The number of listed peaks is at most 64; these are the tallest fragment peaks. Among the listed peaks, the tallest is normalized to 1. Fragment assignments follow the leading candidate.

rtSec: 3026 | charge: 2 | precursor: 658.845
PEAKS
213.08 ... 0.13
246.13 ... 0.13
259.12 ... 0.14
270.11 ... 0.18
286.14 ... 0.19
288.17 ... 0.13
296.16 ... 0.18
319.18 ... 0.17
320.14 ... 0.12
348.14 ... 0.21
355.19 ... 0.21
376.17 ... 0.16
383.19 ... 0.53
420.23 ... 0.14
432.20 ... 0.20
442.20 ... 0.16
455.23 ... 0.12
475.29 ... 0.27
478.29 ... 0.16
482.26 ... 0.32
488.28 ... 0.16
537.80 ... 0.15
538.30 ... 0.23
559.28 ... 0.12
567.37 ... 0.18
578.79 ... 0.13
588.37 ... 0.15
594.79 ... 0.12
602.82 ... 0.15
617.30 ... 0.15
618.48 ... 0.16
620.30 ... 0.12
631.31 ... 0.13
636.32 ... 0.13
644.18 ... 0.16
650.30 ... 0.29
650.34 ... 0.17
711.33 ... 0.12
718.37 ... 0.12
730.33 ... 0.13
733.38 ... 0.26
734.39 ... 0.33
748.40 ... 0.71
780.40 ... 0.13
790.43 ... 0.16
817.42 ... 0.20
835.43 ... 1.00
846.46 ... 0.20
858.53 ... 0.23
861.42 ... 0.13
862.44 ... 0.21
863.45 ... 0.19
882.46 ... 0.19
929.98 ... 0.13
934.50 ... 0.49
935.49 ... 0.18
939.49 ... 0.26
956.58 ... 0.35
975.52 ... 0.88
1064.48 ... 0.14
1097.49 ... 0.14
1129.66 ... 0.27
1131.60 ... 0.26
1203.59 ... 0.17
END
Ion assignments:
y3 +C[+57.0215]IK	420.23
y5 +EA	620.30
y6 +L	733.38
y7 +E	862.44
y8 +I	975.52
y9++ +V	537.80
y10 +G	1131.60
parent-NH3++	650.34
Candidate: NAGVIELEAC[+57.0215]IK
Probability: 99%
Modified residues: carbamidomethylation on C10
Calculated mass: 1315.6806 Da
Backbone bonds with an ion: 7 of 11
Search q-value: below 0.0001
Protein match: Trafficking protein particle complex subunit 9 (TRAPPC9, Q96Q05)
Protein positions: 339-350
Measured neutral mass: 1315.675 Da

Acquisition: Species: Homo sapiens. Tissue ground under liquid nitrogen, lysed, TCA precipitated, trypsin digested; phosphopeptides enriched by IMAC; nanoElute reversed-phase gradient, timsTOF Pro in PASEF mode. Experimental condition: material: esophagogastric junction tissue. The peptides result from digestion with trypsin.